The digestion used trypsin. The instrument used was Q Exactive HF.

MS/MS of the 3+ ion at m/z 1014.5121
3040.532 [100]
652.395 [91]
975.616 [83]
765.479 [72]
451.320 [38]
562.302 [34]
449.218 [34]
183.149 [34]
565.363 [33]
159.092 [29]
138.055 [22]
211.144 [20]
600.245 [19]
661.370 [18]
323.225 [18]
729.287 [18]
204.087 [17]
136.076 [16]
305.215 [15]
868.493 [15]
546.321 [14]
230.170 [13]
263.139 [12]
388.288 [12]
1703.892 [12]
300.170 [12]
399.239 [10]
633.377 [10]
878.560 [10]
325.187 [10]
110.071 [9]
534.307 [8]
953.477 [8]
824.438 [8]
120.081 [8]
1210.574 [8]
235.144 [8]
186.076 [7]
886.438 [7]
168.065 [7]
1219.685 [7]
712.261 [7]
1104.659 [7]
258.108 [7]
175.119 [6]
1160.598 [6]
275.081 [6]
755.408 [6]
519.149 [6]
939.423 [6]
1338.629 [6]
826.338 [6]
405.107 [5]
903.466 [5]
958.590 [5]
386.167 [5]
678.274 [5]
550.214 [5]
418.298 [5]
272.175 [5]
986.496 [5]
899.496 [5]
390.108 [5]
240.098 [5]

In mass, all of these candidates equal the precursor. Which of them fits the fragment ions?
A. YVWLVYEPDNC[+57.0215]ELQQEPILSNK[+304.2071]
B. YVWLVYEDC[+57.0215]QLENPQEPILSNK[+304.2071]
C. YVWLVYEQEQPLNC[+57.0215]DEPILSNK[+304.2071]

C. Matched ions (b and y): 13 for A, 13 for B and 17 for C.

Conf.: firm
Peak annotations: 136.08 is immonium Y, 159.09 is immonium W, 183.15 is internal PL-CO, 211.14 is internal PL, 235.14 is a2, 240.10 is internal EQ-H2O, 258.11 is internal EQ, 263.14 is b2, 272.18 is internal WL-CO, 275.08 is internal NC[+57.0215], 300.17 is internal WL, 305.22 is intact tag, 325.19 is internal PLN, 386.17 is internal QEQ, 390.11 is internal NC[+57.0215]D, 399.24 is internal VWL, 405.11 is internal C[+57.0215]DE, 449.22 is b3, 451.32 is y1, 519.15 is internal NC[+57.0215]DE, 534.31 is a4, 550.21 is internal YEQE, 562.30 is b4, 565.36 is y2, 600.25 is internal PLNC[+57.0215]D, 633.38 is a5, 652.40 is y3, 661.37 is b5, 729.29 is internal PLNC[+57.0215]DE, 765.48 is y4, 824.44 is b6, 878.56 is y5, 953.48 is b7, 958.59 is y6-NH3, 975.62 is y6, 1104.66 is y7, 1210.57 is b9, 1219.69 is y8, 1338.63 is b10, 1703.89 is y12